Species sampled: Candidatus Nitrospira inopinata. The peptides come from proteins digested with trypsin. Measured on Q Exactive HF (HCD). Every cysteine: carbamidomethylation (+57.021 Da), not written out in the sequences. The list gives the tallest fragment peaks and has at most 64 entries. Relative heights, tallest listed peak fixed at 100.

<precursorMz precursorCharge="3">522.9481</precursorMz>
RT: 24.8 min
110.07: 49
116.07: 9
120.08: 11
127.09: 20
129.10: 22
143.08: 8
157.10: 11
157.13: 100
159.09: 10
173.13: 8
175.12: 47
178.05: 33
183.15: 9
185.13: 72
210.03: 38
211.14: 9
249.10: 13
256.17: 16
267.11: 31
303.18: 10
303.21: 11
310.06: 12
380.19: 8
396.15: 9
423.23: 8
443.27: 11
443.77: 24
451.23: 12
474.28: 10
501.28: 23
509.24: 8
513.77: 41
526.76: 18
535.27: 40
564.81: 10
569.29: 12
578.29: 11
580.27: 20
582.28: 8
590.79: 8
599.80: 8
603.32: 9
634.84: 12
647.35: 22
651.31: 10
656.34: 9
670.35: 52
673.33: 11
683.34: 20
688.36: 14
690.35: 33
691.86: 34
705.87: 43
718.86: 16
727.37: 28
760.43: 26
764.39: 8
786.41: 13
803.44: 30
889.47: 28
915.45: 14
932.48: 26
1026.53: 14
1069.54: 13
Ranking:
#1 LAALEHELSEK[Carbamyl]QR, probability 0.90
PTMs: carbamylation on K11
Formula: C66H111N21O23
Theoretical neutral mass: 1565.8162 Da
Mass error: +4.0 ppm
Explained intensity: 55%
Bond coverage: 12 of 12
Stretches of unproven order: none
Peak assignments:
- 157.13: a2
- 185.13: b2
- 110.07: H immonium
- 175.12: y1
- 535.27: y8++
- 691.86: y11++
- 690.35: y5
- 267.11: int EH
- 803.44: y6
- 727.37: y12++
- 932.48: y7
- 683.34: y11-NH3++
- 526.76: y8-NH3++
- 256.17: b3
- 718.86: y12-NH3++
- 915.45: y7-NH3
- 249.10: int EH-H2O
- 786.41: y6-NH3
- 1069.54: y8
- 451.23: int ALEH
- 673.33: y5-NH3
- 303.18: y2
- 474.28: y3
- 603.32: y4
- 656.34: y10++
- 396.15: int EHE
- 599.80: y9++
- 380.19: int LEH
- 509.24: int LEHE
- 764.39: b7
- 590.79: y9-H2O++
- 143.08: int AA